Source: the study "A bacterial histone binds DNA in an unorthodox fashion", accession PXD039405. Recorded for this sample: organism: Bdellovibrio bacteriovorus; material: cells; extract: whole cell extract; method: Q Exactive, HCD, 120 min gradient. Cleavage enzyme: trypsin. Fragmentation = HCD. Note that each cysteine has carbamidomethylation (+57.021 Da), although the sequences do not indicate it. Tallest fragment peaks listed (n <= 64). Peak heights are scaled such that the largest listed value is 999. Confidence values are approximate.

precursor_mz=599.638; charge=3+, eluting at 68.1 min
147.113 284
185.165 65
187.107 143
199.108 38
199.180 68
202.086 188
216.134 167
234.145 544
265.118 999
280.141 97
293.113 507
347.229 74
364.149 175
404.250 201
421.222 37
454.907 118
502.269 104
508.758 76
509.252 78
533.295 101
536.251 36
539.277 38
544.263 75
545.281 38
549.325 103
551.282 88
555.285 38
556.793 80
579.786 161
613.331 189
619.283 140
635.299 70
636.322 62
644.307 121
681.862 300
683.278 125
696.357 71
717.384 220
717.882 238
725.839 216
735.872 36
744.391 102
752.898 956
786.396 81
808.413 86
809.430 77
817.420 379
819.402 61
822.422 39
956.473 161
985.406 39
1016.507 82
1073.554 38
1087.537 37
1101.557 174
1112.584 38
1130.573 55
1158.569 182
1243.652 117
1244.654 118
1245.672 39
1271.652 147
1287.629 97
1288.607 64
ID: YEAAHLRPYYEGLSK
Conf.: confident, 99%
Modified residues: none
Elemental formula: C83H121N21O24
Backbone bonds with an ion: 13 of 14
Protein: Peptide ABC transporter substrate-binding protein (B9G79_16565, A0A1Z3NDN3)
Location: 74-88
Observed mass: 1795.892 Da
Stretches of unproven order: P8-Y9
Annotation:
  147.113 y1
  234.145 y2
  347.229 y3
  404.250 y4
  533.295 y5
  696.357 y6
  956.473 y8
  1112.584 y9
  556.793 y9++
  613.331 y10++
  681.862 y11++
  717.384 y12++
  752.898 y13++
  502.269 y13+++
  817.420 y14++
  545.281 y14+++
  293.113 b2
  364.149 b3
  421.222 b7++
  1101.557 b9
  551.282 b9++
  725.839 b12++
  216.134 y2-H2O
  744.391 y13-NH3++
  808.413 y14-H2O++
  265.118 a2
  1073.554 a9
  280.141 AAH internal
  717.882 y12++ M+1